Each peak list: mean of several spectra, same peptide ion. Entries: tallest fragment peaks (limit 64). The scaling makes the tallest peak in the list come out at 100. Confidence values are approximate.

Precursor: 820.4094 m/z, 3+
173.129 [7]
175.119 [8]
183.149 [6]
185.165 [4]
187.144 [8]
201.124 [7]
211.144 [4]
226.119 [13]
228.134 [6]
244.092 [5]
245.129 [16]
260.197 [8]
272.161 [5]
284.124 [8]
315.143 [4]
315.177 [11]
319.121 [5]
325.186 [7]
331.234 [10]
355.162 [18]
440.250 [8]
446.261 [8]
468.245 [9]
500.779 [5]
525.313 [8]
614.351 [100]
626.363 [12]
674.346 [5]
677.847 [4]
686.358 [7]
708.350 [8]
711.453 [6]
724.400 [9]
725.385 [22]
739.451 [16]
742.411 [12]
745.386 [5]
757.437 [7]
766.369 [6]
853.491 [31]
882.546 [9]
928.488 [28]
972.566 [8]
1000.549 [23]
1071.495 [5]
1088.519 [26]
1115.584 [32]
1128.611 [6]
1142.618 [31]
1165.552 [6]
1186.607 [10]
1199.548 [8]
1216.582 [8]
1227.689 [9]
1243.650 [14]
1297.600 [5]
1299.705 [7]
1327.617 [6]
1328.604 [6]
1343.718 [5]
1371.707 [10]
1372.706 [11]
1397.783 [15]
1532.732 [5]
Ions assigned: 260.197: y(2) +IK | 331.234: y(3) +A | 446.261: y(4) +D | 614.351: y(6) +PA | 742.411: y(7) +Q | 928.488: y(8) +W | 1088.519: y(9) +C[+57.0215] | 1216.582: y(10) +Q | 315.177: b(3) +GTR | 525.313: b(5) +PL | 626.363: b(6) +T | 739.451: b(7) +L | 853.491: b(8) +N | 1000.549: b(9) +F | 500.779: b(9)^2 | 1115.584: b(10) +D | 1243.650: b(11) +Q | 1371.707: b(12) +Q | 686.358: b(12)^2 | 766.369: b(13)^2 +C[+57.0215] | 724.400: y(7)-H2O | 725.385: y(7)-NH3 | 1071.495: y(9)-NH3 | 1199.548: y(10)-NH3 | 1327.617: y(11)-NH3 | 677.847: b(12)-NH3^2 | 711.453: a(7) | 972.566: a(9) | 1343.718: a(12) | 183.149: PL-CO internal | 211.144: PL internal | 226.119: QP internal | 228.134: LN internal | 244.092: DQ internal | 284.124: PAD internal | 315.143: WQ internal | 355.162: PADA internal | 468.245: PADAI internal | 1328.604: y(11)-NH3+i | 1372.706: b(12)+i
Top hit: GTRPLTLNFDQQC[+57.0215]WQPADAIK (0.99)
Mods: carbamidomethylation on C13 | Molecular formula: C108H167N31O33S | Share of listed intensity explained: 73% | Source protein: Periplasmic alpha-amylase (malS, P25718) | Location: 45-65 | Protein's organism: Escherichia coli

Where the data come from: Sample organism: Escherichia coli. Fragmentation used: HCD.